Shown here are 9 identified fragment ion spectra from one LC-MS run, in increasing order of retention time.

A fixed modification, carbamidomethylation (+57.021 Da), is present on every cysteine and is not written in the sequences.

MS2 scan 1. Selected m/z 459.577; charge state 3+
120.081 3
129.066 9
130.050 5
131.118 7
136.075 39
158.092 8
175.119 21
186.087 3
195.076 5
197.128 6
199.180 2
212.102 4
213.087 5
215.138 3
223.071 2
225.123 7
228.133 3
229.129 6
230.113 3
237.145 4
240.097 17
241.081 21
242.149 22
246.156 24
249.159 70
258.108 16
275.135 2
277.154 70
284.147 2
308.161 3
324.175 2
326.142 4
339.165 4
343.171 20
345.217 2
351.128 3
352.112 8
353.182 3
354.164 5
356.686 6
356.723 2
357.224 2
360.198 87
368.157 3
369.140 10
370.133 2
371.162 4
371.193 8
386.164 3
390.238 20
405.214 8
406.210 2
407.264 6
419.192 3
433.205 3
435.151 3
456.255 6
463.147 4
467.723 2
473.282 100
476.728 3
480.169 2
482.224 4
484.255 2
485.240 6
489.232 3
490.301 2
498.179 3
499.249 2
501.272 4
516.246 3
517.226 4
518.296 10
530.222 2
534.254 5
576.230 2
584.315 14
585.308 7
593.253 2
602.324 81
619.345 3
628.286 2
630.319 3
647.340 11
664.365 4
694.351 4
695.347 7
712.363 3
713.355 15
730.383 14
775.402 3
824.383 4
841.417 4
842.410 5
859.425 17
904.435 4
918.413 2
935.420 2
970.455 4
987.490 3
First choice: LYLQEQELNAR (99%)
Formula: C60H97N17O20 | Theoretical neutral mass: 1375.7096 Da
Labelled peaks:
175.119	y1
246.156	y2
360.198	y3
473.282	y4
237.145	y4^2
602.324	y5
730.383	y6
859.425	y7
987.490	y8
277.154	b2
390.238	b3
518.296	b4
647.340	b5
775.402	b6
904.435	b7
158.092	y1-17
229.129	y2-17
343.171	y3-17
456.255	y4-17
584.315	y5-18
713.355	y6-17
356.686	y6-18^2
841.417	y7-18
970.455	y8-17
485.240	y8-18^2
501.272	b4-17
249.159	a2
490.301	a4
619.345	a5
186.087	internal NA
228.133	internal LN
230.113	internal QE-28
240.097	internal QE-18
242.149	internal LQ
258.108	internal QE
353.182	internal LQE-18
368.157	internal QEQ-18
371.193	internal LQE
386.164	internal QEQ
405.214	internal YLQ
499.249	internal LQEQ
534.254	internal YLQE
136.075	immonium Y

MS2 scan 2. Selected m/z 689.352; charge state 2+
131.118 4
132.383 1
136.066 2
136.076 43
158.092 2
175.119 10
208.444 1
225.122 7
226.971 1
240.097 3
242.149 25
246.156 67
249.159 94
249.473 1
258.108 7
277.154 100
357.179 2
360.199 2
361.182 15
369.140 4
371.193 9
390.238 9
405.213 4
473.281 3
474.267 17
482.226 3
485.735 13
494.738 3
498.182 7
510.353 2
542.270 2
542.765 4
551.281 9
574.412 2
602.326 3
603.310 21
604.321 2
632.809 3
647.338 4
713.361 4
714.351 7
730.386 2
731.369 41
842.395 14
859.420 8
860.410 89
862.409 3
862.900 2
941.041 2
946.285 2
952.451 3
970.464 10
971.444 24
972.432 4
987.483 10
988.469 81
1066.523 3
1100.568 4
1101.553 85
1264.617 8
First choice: LYLQEQELN[+0.9840]AR (99%)
Formula: C60H96N16O21 | Theoretical neutral mass: 1376.6936 Da
Labelled peaks:
175.119	y1
246.156	y2
361.182	y3
474.267	y4
603.310	y5
731.369	y6
860.410	y7
988.469	y8
494.738	y8^2
1101.553	y9
551.281	y9^2
1264.617	y10
632.809	y10^2
277.154	b2
390.238	b3
647.338	b5
158.092	y1-17
713.361	y6-18
357.179	y6-18^2
842.395	y7-18
970.464	y8-18
971.444	y8-17
485.735	y8-18^2
542.270	y9-18^2
542.765	y9-17^2
249.159	a2
240.097	internal QE-18
242.149	internal LQ
258.108	internal QE
371.193	internal LQE
405.213	internal YLQ
136.076	immonium Y

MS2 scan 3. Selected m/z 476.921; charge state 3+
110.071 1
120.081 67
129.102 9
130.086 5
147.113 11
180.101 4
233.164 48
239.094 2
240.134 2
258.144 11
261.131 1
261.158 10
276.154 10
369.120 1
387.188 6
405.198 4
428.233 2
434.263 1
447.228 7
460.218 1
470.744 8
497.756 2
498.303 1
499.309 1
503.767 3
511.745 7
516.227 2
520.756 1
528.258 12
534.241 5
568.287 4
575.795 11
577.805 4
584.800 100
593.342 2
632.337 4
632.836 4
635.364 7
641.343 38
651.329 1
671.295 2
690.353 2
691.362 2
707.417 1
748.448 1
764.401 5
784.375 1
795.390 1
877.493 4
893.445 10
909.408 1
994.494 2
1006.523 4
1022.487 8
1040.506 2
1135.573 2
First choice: FLLDRLHEEEK (99%)
Formula: C64H101N17O20 | Theoretical neutral mass: 1427.7409 Da
Labelled peaks:
147.113	y1
276.154	y2
405.198	y3
534.241	y4
671.295	y5
784.375	y6
470.744	y7^2
528.258	y8^2
584.800	y9^2
641.343	y10^2
261.158	b2
129.102	y1-18
130.086	y1-17
258.144	y2-18
387.188	y3-18
516.227	y4-18
575.795	y9-18^2
632.337	y10-18^2
632.836	y10-17^2
877.493	b7-18
1135.573	b9-18
233.164	a2
498.303	internal LLDR
110.071	immonium H
120.081	immonium F

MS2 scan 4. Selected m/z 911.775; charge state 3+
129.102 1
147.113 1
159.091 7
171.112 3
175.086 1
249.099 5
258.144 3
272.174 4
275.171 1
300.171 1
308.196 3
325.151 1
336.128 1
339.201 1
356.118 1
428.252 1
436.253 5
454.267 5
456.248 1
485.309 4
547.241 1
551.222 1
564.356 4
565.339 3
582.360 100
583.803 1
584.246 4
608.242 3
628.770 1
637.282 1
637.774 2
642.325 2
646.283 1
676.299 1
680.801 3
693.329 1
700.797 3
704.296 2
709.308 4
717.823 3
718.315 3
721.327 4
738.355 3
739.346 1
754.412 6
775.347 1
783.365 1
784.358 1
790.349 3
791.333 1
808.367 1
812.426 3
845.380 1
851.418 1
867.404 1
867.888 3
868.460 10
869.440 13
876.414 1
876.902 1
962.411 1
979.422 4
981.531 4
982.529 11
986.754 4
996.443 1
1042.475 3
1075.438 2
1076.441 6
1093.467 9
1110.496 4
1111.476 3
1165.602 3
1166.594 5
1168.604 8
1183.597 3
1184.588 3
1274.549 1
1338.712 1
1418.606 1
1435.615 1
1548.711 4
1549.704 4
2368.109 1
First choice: QHSTNGLSGNNPTSGLWIN[+0.9840]GDPPLQK (90%)
Formula: C117H181N35O41 | Theoretical neutral mass: 2732.3154 Da
Labelled peaks:
147.113	y1
275.171	y2
485.309	y4
582.360	y5
754.412	y7
869.440	y8
982.529	y9
1168.604	y10
1338.712	y12
812.426	y15^2
738.355	b7
996.443	b10
1110.496	b11
783.365	b16^2
876.414	b17^2
129.102	y1-18
258.144	y2-17
565.339	y5-17
851.418	y8-18
249.099	b2-17
336.128	b3-17
551.222	b5-17
608.242	b6-17
721.327	b7-17
808.367	b8-17
979.422	b10-17
1093.467	b11-17
547.241	b11-17^2
646.283	b13-17^2
1435.615	b15-17
717.823	b15-18^2
718.315	b15-17^2
1548.711	b16-17
867.404	b17-18^2
867.888	b17-17^2
171.112	internal GL
272.174	internal LW-28
300.171	internal LW
308.196	internal PPL
456.248	internal PTSGL
642.325	internal PTSGLW
159.091	immonium W
1549.704	b16-17 isotope

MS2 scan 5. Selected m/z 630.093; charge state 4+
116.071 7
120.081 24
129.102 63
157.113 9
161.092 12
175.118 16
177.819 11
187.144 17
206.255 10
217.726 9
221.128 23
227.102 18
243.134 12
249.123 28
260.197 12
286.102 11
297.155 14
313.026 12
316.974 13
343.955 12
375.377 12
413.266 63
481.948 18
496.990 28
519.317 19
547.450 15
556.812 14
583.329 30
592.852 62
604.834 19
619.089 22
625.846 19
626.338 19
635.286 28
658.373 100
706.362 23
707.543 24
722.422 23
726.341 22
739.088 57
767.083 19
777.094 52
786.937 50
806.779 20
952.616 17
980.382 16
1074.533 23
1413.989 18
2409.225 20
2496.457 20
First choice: TSDGEKTLIEKMFGGKLRTHIR (90%)
Formula: C109H185N33O33S | Theoretical neutral mass: 2516.3533 Da
Labelled peaks:
175.118	y1
519.317	y9^2
592.852	y10^2
658.373	y11^2
722.422	y12^2
481.948	y12^3
786.937	y13^2
777.094	y20^3
604.834	y21^4
1074.533	b10
286.102	b3-18
161.092	a2
120.081	immonium F

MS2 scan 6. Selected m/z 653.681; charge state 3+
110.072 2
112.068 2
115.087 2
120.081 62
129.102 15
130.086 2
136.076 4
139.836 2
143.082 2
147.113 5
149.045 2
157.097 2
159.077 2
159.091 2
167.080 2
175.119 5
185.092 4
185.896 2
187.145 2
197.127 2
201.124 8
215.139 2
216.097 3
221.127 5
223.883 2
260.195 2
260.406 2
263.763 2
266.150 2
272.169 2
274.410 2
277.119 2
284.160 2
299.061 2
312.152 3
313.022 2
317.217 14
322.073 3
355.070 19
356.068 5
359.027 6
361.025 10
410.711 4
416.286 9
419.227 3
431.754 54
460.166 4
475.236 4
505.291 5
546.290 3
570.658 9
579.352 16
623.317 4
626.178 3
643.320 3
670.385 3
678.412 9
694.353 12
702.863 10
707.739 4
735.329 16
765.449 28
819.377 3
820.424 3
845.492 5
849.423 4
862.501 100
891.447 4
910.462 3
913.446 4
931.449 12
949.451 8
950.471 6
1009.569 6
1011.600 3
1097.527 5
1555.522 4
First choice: FKNTEDITFPSVYVGLK selected as M+1 (90%)
Formula: C92H140N20O27 | Theoretical neutral mass: 1957.0197 Da
Labelled peaks:
147.113	y1
260.195	y2
317.217	y3
416.286	y4
579.352	y5
678.412	y6
765.449	y7
862.501	y8
431.754	y8^2
1009.569	y9
505.291	y9^2
735.329	b6
949.451	b8
475.236	b8^2
129.102	y1-18
130.086	y1-17
931.449	b8-18
157.097	internal VG
167.080	internal PS-18
185.092	internal PS
187.145	internal IT-28
197.127	internal IT-18
215.139	internal IT
216.097	internal NT
266.150	internal PSV-18
284.160	internal PSV
419.227	internal VYVG
460.166	internal NTED
546.290	internal PSVYV
120.081	immonium F
136.076	immonium Y

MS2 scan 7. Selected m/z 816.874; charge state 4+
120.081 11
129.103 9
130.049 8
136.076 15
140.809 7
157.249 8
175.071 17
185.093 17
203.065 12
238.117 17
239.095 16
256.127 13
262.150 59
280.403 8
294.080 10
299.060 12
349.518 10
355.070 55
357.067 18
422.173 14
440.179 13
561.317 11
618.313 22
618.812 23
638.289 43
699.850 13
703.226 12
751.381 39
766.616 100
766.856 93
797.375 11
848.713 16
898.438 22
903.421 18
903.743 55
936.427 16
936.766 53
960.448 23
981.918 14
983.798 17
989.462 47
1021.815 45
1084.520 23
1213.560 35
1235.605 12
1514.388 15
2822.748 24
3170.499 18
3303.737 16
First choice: DSPSAVFEQDLENKEM[+15.9949]SKEWFLFNDSR (90%)
Formula: C143H210N36O50S | Theoretical neutral mass: 3263.4717 Da
Labelled peaks:
262.150	y2
638.289	y5
751.381	y6
898.438	y7
1084.520	y8
1213.560	y9
903.421	y21^3
936.427	y22^3
203.065	b2
440.179	b5-18
175.071	a2
238.117	internal PSA-18
256.127	internal PSA
120.081	immonium F

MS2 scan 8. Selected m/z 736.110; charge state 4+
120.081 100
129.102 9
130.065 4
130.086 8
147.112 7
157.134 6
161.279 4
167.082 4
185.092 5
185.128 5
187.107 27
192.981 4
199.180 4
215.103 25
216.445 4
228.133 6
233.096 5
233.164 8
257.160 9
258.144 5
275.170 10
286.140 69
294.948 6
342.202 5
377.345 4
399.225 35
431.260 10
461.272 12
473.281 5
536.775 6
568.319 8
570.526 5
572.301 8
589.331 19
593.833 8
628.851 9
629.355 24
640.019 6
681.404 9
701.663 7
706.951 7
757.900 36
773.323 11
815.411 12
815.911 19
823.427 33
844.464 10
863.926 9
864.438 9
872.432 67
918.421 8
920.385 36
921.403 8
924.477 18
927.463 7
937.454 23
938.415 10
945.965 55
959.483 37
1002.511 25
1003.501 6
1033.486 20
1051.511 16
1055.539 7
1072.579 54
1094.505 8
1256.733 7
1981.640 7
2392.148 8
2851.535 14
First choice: EMSKEWFLFNDSRVTFTSFQSVQK (90%)
Formula: C134H197N33O40S | Theoretical neutral mass: 2940.4116 Da
Labelled peaks:
147.112	y1
275.170	y2
461.272	y4
589.331	y5
823.427	y7
924.477	y8
757.900	y13^2
815.411	y14^2
872.432	y15^2
945.965	y16^2
1002.511	y17^2
938.415	b7
129.102	y1-18
130.086	y1-17
257.160	y2-18
258.144	y2-17
572.301	y5-17
863.926	y15-17^2
937.454	y16-17^2
773.323	b6-18
920.385	b7-18
1033.486	b8-18
1094.505	b18-18^2
233.096	a2
187.107	internal SV
228.133	internal VQ
120.081	immonium F
815.911	y14^2 isotope

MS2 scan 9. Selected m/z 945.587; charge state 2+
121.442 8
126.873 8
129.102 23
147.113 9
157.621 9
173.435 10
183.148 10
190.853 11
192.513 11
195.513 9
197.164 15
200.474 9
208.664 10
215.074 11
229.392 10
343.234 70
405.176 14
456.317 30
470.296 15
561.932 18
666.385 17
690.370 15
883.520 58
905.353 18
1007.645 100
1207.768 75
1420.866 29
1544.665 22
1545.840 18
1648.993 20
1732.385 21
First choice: KILDNVSLPLVLELPVK (90%)
Formula: C89H156N20O24 | Theoretical neutral mass: 1889.1601 Da
Labelled peaks:
147.113	y1
343.234	y3
456.317	y4
1007.645	y9
1207.768	y11
1420.866	y13
1648.993	y15
470.296	b4
883.520	b8
129.102	y1-18
666.385	b6-17

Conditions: The sample was prepared from Homo sapiens. The proteins had been digested by trypsin. Fragmented using HCD.